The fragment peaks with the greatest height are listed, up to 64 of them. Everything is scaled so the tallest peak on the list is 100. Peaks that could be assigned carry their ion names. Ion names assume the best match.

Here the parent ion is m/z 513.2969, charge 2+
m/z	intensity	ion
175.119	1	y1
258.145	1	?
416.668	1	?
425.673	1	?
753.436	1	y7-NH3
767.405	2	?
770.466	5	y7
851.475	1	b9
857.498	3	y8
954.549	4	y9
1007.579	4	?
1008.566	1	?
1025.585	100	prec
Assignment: APSPVSGVRR 90%
Mods: none
Formula: C43H76N16O13
Theoretical neutral mass: 1024.5778 Da
Mass error: +1.4 ppm
Bond coverage: 4 of 9
Protein: Methyl-CpG-binding domain protein 2 (MBD2, Q9UBB5)
Organism: Homo sapiens
Neutral mass: 1024.579 Da

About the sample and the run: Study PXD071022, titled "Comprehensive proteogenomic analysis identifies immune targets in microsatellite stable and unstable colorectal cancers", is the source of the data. The sample was taken from Homo sapiens. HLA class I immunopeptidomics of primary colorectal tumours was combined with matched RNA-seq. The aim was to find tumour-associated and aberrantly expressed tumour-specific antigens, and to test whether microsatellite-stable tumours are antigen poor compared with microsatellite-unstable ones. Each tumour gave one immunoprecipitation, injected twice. Sample details: material: primary tumor tissue (colon); clinical group: colorectal adenocarcinoma; extract: HLA class I peptides (W6/32 immunoprecipitation). These are peptides measured without any protease digest. Recorded on Orbitrap Ascend.